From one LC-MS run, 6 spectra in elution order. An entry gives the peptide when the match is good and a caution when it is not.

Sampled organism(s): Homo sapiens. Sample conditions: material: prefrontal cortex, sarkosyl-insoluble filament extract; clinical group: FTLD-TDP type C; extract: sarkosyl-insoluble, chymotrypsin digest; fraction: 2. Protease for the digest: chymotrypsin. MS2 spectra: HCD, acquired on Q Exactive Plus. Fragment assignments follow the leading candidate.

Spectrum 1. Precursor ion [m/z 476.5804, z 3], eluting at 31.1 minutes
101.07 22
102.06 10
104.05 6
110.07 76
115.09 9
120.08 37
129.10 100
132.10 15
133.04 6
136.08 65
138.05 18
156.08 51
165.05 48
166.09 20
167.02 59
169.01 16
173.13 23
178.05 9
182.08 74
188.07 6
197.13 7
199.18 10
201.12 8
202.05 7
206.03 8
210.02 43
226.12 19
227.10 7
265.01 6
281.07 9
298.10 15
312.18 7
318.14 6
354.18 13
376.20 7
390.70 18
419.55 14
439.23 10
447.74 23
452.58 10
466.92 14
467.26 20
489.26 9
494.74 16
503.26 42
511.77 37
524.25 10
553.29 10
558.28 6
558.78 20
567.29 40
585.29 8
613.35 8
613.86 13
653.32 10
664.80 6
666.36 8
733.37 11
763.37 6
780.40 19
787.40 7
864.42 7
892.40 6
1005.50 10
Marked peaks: 101.07 -> imm. Q; 102.06 -> imm. E; 110.07 -> imm. H; 136.08 -> imm. Y; 182.08 -> y1; 354.18 -> int(PQQ); 390.70 -> b7++; 439.23 -> b8++; 494.74 -> b9-NH3++; 503.26 -> b9++; 558.28 -> b10-H2O++; 558.78 -> b10-NH3++; 567.29 -> b10++; 666.36 -> b6; 763.37 -> b7-NH3; 780.40 -> b7; 1005.50 -> b9
Peptide matches:
  KLESAHNPQQIY - 99%

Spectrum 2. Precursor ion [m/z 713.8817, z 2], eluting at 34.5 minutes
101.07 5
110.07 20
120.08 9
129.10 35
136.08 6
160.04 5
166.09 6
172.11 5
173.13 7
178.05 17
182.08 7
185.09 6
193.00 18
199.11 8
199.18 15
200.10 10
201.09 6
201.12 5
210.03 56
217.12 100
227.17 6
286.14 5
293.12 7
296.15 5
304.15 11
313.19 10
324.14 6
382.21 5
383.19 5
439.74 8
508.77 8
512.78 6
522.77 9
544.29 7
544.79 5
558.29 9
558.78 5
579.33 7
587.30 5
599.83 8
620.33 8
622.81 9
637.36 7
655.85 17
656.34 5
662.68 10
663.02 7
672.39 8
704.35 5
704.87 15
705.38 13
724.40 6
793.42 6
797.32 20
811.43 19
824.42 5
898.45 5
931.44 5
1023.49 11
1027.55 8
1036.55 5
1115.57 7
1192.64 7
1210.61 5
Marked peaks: 101.07 -> a1; 172.11 -> a2; 199.11 -> y2-H2O; 200.10 -> b2; 217.12 -> y2; 286.14 -> y3-H2O; 296.15 -> b3-NH3; 304.15 -> y3; 313.19 -> b3; 382.21 -> b4-H2O; 383.19 -> b4-NH3; 587.30 -> y6; 637.36 -> int(PKQSPV); 704.87 -> precursor-H2O++; 705.38 -> precursor-NH3++; 1027.55 -> y10; 1192.64 -> b12-H2O; 1210.61 -> y12-NH3
Peptide matches:
  QALSPKQSPVSSPT - 80%
  other - 20%

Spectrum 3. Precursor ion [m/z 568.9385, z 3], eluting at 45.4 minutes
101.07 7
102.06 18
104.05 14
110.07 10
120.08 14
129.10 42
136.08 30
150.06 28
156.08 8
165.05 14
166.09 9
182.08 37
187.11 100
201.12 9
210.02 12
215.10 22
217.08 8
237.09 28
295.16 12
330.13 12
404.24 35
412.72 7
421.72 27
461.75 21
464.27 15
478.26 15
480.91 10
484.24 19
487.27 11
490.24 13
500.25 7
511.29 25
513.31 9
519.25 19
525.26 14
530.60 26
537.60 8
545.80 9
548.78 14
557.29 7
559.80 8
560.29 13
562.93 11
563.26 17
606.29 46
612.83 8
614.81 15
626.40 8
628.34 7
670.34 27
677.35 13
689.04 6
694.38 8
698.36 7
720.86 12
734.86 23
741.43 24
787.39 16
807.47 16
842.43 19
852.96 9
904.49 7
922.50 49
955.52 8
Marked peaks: 102.06 -> imm. E; 104.05 -> imm. M; 150.06 -> y1; 217.08 -> a2; 237.09 -> y2; 500.25 -> b8++; 530.60 -> y13+++; 548.78 -> b9++; 562.93 -> precursor-H2O+++; 563.26 -> precursor-NH3+++; 606.29 -> b10++; 670.34 -> b11++; 734.86 -> b12++
Peptide matches:
  DERTPRLMPDKESM - 90%

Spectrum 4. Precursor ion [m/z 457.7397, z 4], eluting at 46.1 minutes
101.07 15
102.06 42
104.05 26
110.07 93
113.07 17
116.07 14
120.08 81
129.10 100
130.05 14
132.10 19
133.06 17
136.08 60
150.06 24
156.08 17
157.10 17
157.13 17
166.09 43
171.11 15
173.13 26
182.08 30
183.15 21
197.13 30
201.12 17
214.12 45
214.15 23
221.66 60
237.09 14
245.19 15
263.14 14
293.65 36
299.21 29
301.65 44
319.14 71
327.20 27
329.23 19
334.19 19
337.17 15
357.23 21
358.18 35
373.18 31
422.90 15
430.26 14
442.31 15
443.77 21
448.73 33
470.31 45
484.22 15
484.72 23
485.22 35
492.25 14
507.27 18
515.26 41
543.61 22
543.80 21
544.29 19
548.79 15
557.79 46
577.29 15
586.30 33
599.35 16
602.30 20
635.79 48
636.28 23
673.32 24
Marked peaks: 102.06 -> imm. E; 110.07 -> imm. H; 136.08 -> imm. Y; 182.08 -> y1; 319.14 -> y2; 329.23 -> a3; 334.19 -> int(PVH); 357.23 -> b3; 442.31 -> a4; 470.31 -> b4; 507.27 -> b8++; 515.26 -> y4; 548.79 -> b9-H2O++; 557.79 -> b9++; 599.35 -> b5
Peptide matches:
  LRSLEEERTPTPVHY at M+1 - 99%

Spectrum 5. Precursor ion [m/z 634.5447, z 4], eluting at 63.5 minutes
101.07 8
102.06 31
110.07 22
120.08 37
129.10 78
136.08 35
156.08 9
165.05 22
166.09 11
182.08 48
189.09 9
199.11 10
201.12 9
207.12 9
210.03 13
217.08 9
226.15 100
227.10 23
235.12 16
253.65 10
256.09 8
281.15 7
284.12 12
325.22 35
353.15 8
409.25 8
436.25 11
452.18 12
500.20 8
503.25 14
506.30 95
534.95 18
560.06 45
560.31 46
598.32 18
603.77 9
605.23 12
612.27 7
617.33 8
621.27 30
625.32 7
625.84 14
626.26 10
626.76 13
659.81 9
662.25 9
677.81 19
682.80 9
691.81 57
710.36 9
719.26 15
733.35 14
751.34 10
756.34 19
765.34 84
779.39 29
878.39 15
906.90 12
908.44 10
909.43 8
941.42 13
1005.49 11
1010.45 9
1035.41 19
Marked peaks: 102.06 -> imm. E; 110.07 -> imm. H; 120.08 -> imm. F; 136.08 -> imm. Y; 182.08 -> y1; 189.09 -> int(SE-CO); 199.11 -> int(PE-CO); 207.12 -> int(PH-CO); 217.08 -> int(SE); 226.15 -> int(PK); 227.10 -> int(PE); 235.12 -> int(PH); 253.65 -> y4++; 281.15 -> y2; 284.12 -> int(PEG); 325.22 -> int(PKV); 409.25 -> y3; 452.18 -> b9-H2O++; 503.25 -> y9++; 506.30 -> y4; 605.23 -> b5; 617.33 -> y5-H2O; 626.26 -> b12-H2O++; 626.76 -> b12-H2O++ iso1; 662.25 -> b6; 682.80 -> b13-H2O++; 691.81 -> b13++; 756.34 -> b14-H2O++; 765.34 -> b14++; 779.39 -> y7; 878.39 -> b16++; 906.90 -> b17++; 908.44 -> y8; 941.42 -> b18-H2O++; 1005.49 -> y9; 1035.41 -> b10
Peptide matches:
  M(ox)DRGEGGTTNPHIFPEGSEPKVY at M+1 - 99%

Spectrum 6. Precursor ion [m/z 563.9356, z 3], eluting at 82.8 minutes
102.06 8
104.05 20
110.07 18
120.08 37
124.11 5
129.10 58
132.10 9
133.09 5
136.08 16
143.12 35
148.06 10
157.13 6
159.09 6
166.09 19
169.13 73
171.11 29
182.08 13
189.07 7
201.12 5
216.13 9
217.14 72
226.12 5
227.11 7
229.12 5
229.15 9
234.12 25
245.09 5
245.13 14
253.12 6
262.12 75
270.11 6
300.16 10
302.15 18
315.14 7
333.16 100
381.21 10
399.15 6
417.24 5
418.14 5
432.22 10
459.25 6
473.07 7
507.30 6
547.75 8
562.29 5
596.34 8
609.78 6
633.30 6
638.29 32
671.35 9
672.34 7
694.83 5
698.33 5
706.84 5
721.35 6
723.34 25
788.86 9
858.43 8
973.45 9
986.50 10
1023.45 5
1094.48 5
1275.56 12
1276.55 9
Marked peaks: 104.05 -> imm. M; 120.08 -> imm. F; 136.08 -> imm. Y; 182.08 -> y1; 217.14 -> a2; 245.13 -> b2; 253.12 -> y2; 302.15 -> b3; 381.21 -> y3; 459.25 -> int(DSKK); 596.34 -> y5; 609.78 -> y11++; 638.29 -> y12++; 694.83 -> y13++; 723.34 -> y14++; 788.86 -> y15++; 858.43 -> y7; 973.45 -> y8; 1275.56 -> y12
Peptide matches:
  IMGLGGGMDFDSKKAY - 99%